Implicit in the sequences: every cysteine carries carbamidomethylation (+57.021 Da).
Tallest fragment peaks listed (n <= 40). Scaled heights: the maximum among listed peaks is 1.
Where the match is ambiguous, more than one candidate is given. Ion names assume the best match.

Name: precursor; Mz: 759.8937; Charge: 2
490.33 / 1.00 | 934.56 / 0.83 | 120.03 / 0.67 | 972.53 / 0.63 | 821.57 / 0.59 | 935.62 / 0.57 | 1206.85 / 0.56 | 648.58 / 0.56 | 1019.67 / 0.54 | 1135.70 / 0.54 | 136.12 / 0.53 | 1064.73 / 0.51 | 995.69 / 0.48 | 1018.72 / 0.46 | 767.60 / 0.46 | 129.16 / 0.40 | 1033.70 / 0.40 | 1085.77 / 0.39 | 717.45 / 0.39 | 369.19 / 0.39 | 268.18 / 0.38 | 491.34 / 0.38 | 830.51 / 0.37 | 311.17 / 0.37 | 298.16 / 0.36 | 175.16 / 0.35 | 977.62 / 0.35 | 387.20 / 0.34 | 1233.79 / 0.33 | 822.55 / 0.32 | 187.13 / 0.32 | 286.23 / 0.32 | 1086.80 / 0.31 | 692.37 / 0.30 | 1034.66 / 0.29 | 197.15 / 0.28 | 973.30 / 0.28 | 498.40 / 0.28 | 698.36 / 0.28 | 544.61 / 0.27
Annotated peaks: {"175.16": "y1 +R", "490.33": "y4 +PAF", "692.37": "y6 +SD", "821.57": "y7 +E", "934.56": "y8 +L", "1033.70": "y9 +V", "1233.79": "y11 +AE", "187.13": "b2 +VS", "286.23": "b3 +V", "698.36": "b7", "268.18": "b3-H2O", "120.03": "immonium F", "491.34": "y4 iso1", "822.55": "y7 iso1", "935.62": "y8 iso1", "1034.66": "y9 iso1"}
Interpretation: VSVAEVLESDPAFR
Probability correct: 0.99
Modified residues: none
Calculated mass: 1517.7726 Da
Intensity explained: 42%
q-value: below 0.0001
Residues the ladder does not order: V1-S2, A4-E5, S9-D10, P11-F13

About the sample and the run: Biological source: Toxoplasma gondii. Peptides were generated by digestion with trypsin. The instrument in this experiment was Orbitrap Eclipse. Fragment m/z values are accurate only to about 0.5.